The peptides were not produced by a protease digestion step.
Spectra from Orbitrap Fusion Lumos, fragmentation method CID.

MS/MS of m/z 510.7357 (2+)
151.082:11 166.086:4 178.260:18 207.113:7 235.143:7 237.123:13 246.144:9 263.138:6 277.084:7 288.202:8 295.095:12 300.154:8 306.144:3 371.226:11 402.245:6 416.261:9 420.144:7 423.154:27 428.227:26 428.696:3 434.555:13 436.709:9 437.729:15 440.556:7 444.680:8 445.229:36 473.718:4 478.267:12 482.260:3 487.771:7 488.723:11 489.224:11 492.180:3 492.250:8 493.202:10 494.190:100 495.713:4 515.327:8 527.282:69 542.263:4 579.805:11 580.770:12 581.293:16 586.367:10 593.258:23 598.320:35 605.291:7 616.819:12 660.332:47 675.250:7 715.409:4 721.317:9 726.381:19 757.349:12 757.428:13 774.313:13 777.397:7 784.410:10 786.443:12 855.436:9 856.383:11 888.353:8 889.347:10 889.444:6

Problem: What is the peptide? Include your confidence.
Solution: DALQVAQEM[+15.9949]
Conf.: 0.99
Runners-up: -

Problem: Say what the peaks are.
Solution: 295.095 y2; 423.154 y3; 494.190 y4; 593.258 y5; 721.317 y6; 300.154 b3; 527.282 b5; 598.320 b6; 726.381 b7; 277.084 y2-H2O; 581.293 b6-NH3

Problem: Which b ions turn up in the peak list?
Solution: b3, b5, b6 and b7.

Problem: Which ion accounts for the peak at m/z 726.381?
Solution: The m/z 726.381 peak is b7, meaning the first 7 residues (DALQVAQ), charge 1+.

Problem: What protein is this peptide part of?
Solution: Ras-related protein Rab-34 (RAB34, Q9BZG1), residues 182 to 190.